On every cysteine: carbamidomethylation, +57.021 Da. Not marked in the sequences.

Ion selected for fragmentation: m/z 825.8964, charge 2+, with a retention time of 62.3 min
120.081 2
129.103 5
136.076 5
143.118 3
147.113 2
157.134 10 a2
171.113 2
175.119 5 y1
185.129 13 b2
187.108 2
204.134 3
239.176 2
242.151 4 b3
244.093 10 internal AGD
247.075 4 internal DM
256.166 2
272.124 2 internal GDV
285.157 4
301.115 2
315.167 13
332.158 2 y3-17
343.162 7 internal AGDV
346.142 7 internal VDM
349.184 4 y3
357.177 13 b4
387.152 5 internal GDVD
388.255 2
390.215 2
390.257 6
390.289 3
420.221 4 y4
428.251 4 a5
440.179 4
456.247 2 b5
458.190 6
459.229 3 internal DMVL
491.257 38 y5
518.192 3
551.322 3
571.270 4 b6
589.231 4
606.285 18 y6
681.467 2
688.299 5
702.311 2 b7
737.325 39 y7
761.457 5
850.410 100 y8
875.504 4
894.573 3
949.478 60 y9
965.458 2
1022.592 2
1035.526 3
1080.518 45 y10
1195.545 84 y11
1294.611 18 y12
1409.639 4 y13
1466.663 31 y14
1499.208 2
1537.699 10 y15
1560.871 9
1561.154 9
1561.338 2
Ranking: {"IAGDVDMVLMDAASSR": 0.99}
Modified residues: none | Theoretical neutral mass: 1649.7753 Da | Bond coverage: 14 of 15 | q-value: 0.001 | Observed mass: 1649.778 Da | Termini: one end was not made by the enzyme | Order not fixed by the main ion series: none

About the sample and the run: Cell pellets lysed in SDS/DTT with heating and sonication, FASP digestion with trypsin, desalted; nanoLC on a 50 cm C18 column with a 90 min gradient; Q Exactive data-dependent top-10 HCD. The sample: organism: Treponema phagedenis; material: cell pellet. Proteins were cut into peptides with trypsin. The instrument in this experiment was Q Exactive.